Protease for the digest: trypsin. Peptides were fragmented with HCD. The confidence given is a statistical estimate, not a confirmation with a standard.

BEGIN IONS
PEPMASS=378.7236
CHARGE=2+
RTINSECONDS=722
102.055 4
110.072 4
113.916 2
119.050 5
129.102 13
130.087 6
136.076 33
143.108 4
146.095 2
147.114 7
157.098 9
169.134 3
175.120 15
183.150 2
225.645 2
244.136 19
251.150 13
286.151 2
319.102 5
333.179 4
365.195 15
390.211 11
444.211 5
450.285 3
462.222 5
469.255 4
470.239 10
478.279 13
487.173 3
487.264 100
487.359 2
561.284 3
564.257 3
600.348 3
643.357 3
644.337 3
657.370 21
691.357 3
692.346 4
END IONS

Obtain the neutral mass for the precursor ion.
The m/z less the proton mass (1.00728), all multiplied by 2, is 755.433 Da.

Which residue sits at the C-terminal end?
Arginine (R)

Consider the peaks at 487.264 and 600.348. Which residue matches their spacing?
Delta = 113.084; match: leucine or isoleucine (L/I) (residue mass 113.084).

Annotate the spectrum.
{"y_1": 175.120, "y_3": 390.211, "y_4": 487.264, "y_4(2+)": 244.136, "y_5": 600.348, "y_6": 657.370, "b_2": 157.098, "y_2-NH3": 286.151, "y_4-H2O": 469.255, "y_4-NH3": 470.239, "a_2": 129.102}

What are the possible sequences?
VGIPSQR [99%]
Likely interfering peptide: LHNIPVEGEK, charge 3, m/z 379.21; its peaks: y_1 147.114, b_2 251.150, y_3 333.179, b_3 365.195, y_4 462.222, b_4 478.279